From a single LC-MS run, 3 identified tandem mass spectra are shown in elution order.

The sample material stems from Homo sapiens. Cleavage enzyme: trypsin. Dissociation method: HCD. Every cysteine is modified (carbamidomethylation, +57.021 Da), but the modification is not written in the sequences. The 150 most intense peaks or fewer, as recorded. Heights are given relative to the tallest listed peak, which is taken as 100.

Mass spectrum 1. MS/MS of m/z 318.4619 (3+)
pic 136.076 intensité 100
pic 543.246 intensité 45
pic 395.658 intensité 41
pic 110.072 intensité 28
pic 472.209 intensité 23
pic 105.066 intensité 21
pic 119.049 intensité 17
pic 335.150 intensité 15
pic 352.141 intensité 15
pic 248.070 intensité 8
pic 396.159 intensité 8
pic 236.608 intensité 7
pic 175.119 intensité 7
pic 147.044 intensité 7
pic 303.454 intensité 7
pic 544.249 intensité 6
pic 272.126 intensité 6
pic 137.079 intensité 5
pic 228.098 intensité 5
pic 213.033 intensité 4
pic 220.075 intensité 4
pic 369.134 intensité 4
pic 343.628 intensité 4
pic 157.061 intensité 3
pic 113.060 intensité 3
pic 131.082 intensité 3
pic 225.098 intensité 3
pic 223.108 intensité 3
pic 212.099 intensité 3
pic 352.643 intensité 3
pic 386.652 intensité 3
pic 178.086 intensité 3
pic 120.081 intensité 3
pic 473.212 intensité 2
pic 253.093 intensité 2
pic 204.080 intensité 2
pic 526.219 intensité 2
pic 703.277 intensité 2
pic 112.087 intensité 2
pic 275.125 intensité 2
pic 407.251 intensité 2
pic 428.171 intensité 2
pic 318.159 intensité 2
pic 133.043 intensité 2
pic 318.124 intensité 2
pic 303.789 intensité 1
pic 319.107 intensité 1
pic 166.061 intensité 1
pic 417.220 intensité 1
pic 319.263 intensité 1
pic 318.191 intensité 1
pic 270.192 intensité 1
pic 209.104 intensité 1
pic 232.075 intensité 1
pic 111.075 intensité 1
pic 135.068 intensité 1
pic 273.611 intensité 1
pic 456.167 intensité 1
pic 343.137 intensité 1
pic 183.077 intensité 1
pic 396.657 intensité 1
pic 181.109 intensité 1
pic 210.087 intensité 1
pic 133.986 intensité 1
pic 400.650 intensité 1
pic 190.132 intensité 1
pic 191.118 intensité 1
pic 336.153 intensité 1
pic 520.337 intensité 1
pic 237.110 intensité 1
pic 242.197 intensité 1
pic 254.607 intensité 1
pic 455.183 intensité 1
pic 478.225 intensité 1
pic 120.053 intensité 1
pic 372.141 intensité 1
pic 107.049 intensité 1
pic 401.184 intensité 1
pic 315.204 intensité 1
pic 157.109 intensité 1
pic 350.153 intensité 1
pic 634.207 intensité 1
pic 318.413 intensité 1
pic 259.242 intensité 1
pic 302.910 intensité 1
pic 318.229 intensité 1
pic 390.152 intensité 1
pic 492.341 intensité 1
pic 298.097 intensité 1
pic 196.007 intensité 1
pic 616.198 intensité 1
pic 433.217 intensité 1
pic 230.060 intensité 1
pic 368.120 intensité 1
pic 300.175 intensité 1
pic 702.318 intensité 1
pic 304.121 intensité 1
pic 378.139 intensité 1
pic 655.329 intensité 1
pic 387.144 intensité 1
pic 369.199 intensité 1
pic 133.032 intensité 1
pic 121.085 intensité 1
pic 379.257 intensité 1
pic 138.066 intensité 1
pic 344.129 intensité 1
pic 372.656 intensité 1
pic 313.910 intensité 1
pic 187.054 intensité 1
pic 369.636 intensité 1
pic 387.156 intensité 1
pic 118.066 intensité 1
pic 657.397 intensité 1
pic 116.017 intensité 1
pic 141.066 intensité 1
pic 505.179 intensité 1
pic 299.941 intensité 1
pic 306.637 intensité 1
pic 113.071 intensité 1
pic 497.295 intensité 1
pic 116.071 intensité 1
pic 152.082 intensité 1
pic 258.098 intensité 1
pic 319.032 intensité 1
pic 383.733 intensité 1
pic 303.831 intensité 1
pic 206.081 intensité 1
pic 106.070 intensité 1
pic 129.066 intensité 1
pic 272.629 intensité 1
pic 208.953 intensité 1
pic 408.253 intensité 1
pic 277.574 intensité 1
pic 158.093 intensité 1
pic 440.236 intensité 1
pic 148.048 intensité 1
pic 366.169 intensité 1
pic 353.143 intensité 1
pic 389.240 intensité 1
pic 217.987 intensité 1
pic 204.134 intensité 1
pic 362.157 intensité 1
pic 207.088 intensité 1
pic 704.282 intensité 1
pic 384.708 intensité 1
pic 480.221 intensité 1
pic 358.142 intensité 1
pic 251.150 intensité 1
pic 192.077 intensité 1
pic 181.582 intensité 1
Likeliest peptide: YSCAHCR (99%)
Mods: only the fixed ones; Residues whose order the peaks leave open: none
Peak identities: Imm-Y 136.076, y4 543.246, y6++ 395.658, Imm-H 110.072, y3 472.209, y2 335.150, y5++ 352.141, SC internal 248.070, y6++ isotope 396.159, y3++ 236.608, y1 175.119, y4 isotope 544.249, y4++ 272.126, Imm-Y isotope 137.079, y3-NH3++ 228.098, SC-CO internal 220.075, CAH internal 369.134, y5-NH3++ 343.628, a2 223.108, y5++ isotope 352.643, y6-H2O++ 386.652, y3 isotope 473.212, CA-CO internal 204.080, y4-NH3 526.219, y5 703.277, Imm-R-NH3 112.087, Imm-C(cam) 133.043, SCA internal 319.107, AH internal 209.104, CA internal 232.075, Imm-H isotope 111.075, SCAH internal 456.167, y6++ 2nd isotope 396.657, AH-CO internal 181.109, y2 isotope 336.153, y3++ isotope 237.110, y3-NH3 455.183, y1-H2O 157.109, HC internal 298.097, SC-H2O internal 230.060, y6-NH3++ 387.144, y5-NH3++ isotope 344.129, y6-H2O++ isotope 387.156, y4++ isotope 272.629, y1-NH3 158.093, y5++ 2nd isotope 353.143, y5 isotope 704.282

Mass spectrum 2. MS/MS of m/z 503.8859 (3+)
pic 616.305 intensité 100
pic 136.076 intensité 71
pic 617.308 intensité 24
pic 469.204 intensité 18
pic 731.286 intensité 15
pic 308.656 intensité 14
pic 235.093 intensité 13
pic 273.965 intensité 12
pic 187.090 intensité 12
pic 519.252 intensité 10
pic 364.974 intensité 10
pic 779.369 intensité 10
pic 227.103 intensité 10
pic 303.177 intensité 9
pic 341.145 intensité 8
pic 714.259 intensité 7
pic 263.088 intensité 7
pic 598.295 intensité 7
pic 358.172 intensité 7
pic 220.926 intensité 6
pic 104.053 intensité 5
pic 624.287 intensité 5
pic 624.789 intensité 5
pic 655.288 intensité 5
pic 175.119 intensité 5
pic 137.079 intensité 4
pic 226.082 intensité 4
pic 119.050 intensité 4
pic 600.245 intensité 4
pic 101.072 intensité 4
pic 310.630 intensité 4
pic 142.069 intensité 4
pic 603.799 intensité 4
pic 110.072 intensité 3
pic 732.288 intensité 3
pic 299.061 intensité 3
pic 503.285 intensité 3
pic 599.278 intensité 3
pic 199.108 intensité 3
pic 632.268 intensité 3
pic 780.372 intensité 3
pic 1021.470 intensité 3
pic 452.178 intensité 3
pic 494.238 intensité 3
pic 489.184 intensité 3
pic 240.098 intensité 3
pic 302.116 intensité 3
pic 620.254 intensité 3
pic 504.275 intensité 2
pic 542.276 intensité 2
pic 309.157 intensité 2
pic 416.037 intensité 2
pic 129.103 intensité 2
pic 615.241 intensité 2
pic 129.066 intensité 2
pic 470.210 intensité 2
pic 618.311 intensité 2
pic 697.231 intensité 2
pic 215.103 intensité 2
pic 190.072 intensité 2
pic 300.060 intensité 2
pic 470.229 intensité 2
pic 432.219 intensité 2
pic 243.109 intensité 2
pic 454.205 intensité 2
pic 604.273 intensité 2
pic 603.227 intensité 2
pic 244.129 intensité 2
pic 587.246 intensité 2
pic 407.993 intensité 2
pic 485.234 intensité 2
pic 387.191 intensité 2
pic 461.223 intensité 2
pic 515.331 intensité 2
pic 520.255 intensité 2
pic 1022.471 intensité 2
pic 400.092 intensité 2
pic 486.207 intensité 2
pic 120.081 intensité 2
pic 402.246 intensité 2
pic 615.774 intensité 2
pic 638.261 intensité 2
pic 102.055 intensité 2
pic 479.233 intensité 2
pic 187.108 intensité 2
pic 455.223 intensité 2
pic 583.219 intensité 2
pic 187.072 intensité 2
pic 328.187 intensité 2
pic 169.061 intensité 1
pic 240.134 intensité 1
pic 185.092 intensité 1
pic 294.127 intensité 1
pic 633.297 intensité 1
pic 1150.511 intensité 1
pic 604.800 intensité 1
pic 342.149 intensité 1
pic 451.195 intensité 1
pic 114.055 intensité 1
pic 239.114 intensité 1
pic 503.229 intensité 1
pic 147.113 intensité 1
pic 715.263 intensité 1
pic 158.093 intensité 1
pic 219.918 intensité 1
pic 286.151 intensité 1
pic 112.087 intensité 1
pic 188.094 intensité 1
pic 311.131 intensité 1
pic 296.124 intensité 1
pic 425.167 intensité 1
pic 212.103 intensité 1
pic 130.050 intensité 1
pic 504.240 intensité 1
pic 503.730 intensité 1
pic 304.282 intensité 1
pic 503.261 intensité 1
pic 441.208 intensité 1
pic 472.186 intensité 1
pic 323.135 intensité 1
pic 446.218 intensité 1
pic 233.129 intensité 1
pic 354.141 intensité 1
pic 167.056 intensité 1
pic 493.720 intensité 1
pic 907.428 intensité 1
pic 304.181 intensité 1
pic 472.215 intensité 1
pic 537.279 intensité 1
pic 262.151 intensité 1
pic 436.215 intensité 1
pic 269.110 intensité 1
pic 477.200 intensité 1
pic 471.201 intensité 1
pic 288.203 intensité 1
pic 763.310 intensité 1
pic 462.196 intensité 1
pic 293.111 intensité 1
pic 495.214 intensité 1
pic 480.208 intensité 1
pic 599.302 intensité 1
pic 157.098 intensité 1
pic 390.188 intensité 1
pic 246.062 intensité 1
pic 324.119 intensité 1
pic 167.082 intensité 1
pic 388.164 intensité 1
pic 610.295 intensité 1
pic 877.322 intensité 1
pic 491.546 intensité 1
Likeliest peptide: MMPENQYPSEQR (99%)
Mods: none; Protein: ETS translocation variant 5 (ETV5, P41161); Position in protein: 206-217; Residues whose order the peaks leave open: none
Peak identities: y5 616.305, Imm-Y 136.076, y5 isotope 617.308, PENQ internal 469.204, b6 731.286, y5++ 308.656, a2 235.093, y4 519.252, y6 779.369, PE internal 227.103, y2 303.177, PEN internal 341.145, b6-NH3 714.259, b2 263.088, y5-H2O 598.295, Imm-M 104.053, y10++ 624.287, y10++ isotope 624.789, y1 175.119, Imm-Y isotope 137.079, Imm-Q 101.072, b6 isotope 732.288, y5-NH3 599.278, PE-CO internal 199.108, PENQY internal 632.268, y6 isotope 780.372, y8 1021.470, b4 489.184, y5++ isotope 309.157, PENQ internal isotope 470.210, y5 2nd isotope 618.311, y3 432.219, NQ internal 243.109, b5 603.227, y4 isotope 520.255, y8 isotope 1022.471, y10-NH3++ 615.774, Imm-E 102.055, PS internal 185.092, y9 1150.511, PEN internal isotope 342.149, NQYP internal 503.229, b6-NH3 isotope 715.263, y1-NH3 158.093, y2-NH3 286.151, Imm-R-NH3 112.087, MPEN internal 472.186, PEN-H2O internal 323.135, y7 907.428, y2 isotope 304.181, YPSE internal 477.200, y5-H2O isotope 599.302, PS-CO internal 157.098, y6++ 390.188, PS-H2O internal 167.082, b7-NH3 877.322

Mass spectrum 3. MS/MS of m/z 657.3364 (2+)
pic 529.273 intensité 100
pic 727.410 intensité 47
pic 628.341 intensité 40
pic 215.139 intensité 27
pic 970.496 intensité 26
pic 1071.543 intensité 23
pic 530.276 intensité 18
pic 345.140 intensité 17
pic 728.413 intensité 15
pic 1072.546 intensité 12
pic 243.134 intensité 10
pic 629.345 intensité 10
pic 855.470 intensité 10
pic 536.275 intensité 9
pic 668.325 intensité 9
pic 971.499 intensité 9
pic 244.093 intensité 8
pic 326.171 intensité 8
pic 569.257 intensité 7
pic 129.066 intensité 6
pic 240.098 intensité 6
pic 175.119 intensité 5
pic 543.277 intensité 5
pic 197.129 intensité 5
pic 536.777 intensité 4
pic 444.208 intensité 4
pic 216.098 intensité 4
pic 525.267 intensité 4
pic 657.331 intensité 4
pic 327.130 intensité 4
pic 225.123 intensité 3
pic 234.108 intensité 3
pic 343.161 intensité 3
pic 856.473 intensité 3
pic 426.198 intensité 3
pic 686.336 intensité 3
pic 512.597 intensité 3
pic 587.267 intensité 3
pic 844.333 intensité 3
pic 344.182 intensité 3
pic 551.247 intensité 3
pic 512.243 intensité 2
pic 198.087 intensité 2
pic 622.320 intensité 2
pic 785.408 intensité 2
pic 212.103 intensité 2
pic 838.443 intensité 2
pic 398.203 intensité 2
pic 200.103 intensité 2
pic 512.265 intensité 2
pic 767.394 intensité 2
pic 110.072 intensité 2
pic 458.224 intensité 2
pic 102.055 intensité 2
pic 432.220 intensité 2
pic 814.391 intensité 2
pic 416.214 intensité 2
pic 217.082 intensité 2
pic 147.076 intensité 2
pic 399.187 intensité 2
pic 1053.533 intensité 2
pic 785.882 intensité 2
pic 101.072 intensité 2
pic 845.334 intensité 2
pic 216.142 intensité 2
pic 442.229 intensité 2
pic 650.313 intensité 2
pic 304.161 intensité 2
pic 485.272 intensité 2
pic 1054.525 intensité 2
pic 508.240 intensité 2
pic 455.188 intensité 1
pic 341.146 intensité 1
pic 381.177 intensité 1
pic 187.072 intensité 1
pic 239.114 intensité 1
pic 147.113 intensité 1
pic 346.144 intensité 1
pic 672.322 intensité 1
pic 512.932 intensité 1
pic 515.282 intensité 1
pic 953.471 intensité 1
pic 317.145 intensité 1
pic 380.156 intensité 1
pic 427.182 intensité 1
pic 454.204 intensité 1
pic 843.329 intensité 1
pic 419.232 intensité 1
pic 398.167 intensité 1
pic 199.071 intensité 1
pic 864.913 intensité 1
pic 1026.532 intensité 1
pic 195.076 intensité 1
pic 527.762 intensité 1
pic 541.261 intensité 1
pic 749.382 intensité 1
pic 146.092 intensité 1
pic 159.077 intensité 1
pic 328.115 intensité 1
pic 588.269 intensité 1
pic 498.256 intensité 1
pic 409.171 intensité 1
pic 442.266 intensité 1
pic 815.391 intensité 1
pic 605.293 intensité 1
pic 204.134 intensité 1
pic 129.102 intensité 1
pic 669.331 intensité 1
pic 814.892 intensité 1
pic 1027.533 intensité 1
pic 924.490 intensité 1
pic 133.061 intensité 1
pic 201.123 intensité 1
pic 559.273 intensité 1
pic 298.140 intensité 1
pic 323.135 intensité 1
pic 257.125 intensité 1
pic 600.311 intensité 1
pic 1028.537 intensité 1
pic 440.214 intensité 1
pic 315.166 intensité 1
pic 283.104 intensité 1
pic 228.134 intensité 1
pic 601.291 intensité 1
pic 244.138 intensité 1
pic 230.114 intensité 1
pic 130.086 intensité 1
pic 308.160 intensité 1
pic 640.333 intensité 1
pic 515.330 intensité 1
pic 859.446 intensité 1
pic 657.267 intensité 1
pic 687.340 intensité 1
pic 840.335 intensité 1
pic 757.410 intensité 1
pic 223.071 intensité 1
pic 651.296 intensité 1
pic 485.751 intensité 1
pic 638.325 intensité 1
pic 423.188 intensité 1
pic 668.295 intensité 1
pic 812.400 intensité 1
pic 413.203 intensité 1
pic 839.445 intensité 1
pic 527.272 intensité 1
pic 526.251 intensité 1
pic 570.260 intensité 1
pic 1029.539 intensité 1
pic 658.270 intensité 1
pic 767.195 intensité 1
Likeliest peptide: EITN(+0.98)QVVPQER (95%)
Mods: deamidation on N4; Protein: E3 ubiquitin-protein ligase RNF216 (RNF216, Q9NWF9); Position in protein: 187-197; Residues whose order the peaks leave open: E1-I2
Peak identities: y4 529.273, y6 727.410, y5 628.341, a2 215.139, y8 970.496, y9 1071.543, y4 isotope 530.276, TN(+0.98)Q internal 345.140, y6 isotope 728.413, y9 isotope 1072.546, b2 243.134, y5 isotope 629.345, y7 855.470, y9++ 536.275, b6-H2O 668.325, y8 isotope 971.499, N(+0.98)Q internal 244.093, b3-H2O 326.171, b5-H2O 569.257, y1 175.119, VP internal 197.129, y9++ isotope 536.777, TN(+0.98)QV internal 444.208, N(+0.98)Q-CO internal 216.098, TN(+0.98)Q-H2O internal 327.130, b2-H2O 225.123, N(+0.98)QV internal 343.161, y7 isotope 856.473, b6 686.336, b5 587.267, b3 344.182, y4-NH3 512.243, b7 785.408, y7-NH3 838.443, b7-H2O 767.394, ITN(+0.98)Q internal 458.224, a1 102.055, y3 432.220, TN(+0.98) internal 217.082, y9-H2O 1053.533, Imm-Q 101.072, a2 isotope 216.142, N(+0.98)QVV internal 442.229, y2 304.161, TN(+0.98)Q internal isotope 346.144, y8-NH3 953.471, y7-H2O++ 419.232, TN(+0.98)-H2O internal 199.071, y9-NH3++ 527.762, b5 isotope 588.269, b6-H2O isotope 669.331, a5 559.273, QV internal 228.134, b2 isotope 244.138, b6 isotope 687.340, a7 757.410, y8++ 485.751, y7-NH3 isotope 839.445, y9-H2O++ 527.272, b5-H2O isotope 570.260